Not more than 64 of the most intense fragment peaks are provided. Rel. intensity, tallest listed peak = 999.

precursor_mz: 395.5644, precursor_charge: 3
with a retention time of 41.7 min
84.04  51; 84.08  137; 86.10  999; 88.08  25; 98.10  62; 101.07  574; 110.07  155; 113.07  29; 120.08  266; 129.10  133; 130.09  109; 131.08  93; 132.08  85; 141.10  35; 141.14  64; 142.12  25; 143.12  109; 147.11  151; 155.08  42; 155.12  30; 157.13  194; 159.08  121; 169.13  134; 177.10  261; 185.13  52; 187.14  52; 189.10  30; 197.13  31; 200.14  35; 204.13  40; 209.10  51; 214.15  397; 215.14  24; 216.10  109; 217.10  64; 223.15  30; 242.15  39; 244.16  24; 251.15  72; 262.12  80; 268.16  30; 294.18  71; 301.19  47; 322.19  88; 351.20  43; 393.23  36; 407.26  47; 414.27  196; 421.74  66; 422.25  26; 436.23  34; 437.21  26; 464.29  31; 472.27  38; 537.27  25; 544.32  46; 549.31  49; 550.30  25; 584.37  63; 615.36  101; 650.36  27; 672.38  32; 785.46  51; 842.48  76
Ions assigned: -
Sequence: unidentified
Measured neutral mass: 1183.671 Da

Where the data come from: Conditions of this sample: genotype: wild type; material: liver. Proteins were subjected to digestion with trypsin. Fragmentation method: HCD.